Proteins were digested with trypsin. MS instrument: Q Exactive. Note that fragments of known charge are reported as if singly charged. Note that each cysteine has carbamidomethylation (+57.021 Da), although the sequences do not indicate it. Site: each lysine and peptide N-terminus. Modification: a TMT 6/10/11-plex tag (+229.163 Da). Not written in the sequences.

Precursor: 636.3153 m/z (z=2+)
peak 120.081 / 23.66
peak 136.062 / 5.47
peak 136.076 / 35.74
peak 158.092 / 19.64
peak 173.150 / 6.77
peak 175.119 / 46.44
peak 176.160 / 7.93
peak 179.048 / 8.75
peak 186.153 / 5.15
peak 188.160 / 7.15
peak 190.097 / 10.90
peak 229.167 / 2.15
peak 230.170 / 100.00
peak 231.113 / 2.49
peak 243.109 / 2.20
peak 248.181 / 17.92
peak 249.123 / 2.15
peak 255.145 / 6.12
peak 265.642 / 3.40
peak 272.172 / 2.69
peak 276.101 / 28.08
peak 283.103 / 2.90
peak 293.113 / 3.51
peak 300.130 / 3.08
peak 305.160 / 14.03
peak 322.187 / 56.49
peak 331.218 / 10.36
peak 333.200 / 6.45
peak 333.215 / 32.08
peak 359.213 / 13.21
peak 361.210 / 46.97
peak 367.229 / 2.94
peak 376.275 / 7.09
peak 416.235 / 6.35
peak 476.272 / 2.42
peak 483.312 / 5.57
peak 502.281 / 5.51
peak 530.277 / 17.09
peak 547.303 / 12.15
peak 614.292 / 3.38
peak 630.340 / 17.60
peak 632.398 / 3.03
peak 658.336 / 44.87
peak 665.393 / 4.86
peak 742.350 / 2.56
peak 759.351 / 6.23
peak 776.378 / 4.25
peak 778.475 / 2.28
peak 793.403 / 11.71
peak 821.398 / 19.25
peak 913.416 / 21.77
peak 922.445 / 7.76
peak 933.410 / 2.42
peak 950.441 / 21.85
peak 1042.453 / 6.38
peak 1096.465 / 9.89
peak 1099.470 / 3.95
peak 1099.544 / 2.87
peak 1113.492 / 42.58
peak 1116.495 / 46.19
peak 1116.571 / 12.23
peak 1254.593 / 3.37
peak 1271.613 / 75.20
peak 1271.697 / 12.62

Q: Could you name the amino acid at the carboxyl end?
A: The residue is arginine (R).

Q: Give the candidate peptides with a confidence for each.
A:
1) EGNQYEFR (confident, 99%)

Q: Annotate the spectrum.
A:
- 120.081: imm F
- 136.076: imm Y
- 158.092: y_1-NH3
- 175.119: y_1
- 230.170: intact tag
- 300.130: internal-GNQ
- 305.160: y_2-NH3
- 322.187: y_2
- 331.218: a_1
- 359.213: b_1
- 416.235: b_2
- 502.281: a_3
- 530.277: b_3
- 614.292: y_4
- 630.340: a_4
- 658.336: b_4
- 742.350: y_5
- 793.403: a_5
- 821.398: b_5
- 913.416: y_7
- 922.445: a_6
- 933.410: b_6-NH3
- 950.441: b_6
- 1271.613: precursor

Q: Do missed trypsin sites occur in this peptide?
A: Zero.

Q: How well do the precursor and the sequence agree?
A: From the calculated m/z, 636.3145, an error of +1.2 ppm follows.